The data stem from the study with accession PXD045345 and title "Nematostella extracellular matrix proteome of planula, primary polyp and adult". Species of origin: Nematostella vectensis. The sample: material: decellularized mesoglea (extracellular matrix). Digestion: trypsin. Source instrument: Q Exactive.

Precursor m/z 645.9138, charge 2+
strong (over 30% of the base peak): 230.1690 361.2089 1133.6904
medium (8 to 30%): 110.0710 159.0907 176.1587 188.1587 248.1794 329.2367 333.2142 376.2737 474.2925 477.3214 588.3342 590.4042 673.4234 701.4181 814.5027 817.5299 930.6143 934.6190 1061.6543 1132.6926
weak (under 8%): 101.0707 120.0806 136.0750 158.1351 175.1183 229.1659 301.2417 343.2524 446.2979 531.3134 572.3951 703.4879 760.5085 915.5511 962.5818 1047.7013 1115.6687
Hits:
1. (+229.16)-MIGGIITK(+229.16) [very high, 99%]
Mods: a TMT 6/10/11-plex tag on the N-terminus and a TMT 6/10/11-plex tag on K8 | Theoretical neutral mass: 1289.8147 Da | Explained intensity: 59% | Bond coverage: 7 of 7 | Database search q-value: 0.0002 | Source protein: VWFA domain-containing protein (NEMVEDRAFT_v1g207953, A7S7E3) | Protein positions: 3717-3724 | Precursor neutral mass: 1289.813 Da
Ion assignments:
mz,ion
230.17,cleaved tag
333.21,a1
361.21,b1
376.27,y1
446.30,a2
474.29,b2
477.32,y2
531.31,b3
572.40,y3-H2O
588.33,b4
590.40,y3
673.42,a5
701.42,b5
703.49,y4
760.51,y5
814.50,b6
817.53,y6
915.55,b7
930.61,y7